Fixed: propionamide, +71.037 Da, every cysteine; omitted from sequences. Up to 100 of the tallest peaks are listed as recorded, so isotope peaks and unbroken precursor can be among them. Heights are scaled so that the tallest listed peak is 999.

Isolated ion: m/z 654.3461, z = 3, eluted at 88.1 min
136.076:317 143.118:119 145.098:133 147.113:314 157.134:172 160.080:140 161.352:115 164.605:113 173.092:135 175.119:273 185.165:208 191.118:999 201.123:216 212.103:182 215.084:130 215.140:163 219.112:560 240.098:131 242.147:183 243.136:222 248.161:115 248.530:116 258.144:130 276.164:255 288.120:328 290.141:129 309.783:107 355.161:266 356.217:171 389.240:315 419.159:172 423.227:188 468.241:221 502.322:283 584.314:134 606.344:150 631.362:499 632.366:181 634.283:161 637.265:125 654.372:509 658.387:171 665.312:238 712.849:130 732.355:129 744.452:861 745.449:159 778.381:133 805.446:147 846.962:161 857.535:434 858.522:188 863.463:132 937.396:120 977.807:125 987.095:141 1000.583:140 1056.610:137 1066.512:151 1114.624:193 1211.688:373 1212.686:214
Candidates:
#1 AFMTADLPNE(me)LIELLEK [90%]
Formula: C89H145N19O28S
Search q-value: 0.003
From protein: Clathrin heavy chain 1 (CLTC, P49951)
Position in protein: 994-1010
Protein's organism: Bos taurus
Explained peaks:
145.098  int TA-CO
147.113  y1
173.092  int TA
191.118  a2
212.103  int PN
219.112  b2
258.144  y2-H2O
288.120  int TAD
355.161  int PNE(me)
356.217  int LIE
389.240  y3
419.159  int MTAD
468.241  int LPNE(me)
502.322  y4
606.344  y10++
631.362  y5
632.366  y5 iso1
637.265  b6
744.452  y6
745.449  y6 iso1
857.535  y7
863.463  y15-NH3++
1000.583  y8
1114.624  y9
1211.688  y10
1212.686  y10 iso1

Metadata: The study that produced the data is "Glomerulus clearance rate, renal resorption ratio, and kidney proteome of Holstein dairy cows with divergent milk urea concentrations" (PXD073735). Sample: Bos taurus. Conditions of this sample: strain: German Holstein; material: kidney cortex and medulla; medium: total mixed ration, 15% crude protein. Enzyme: trypsin. Acquisition was done on Q Exactive HF.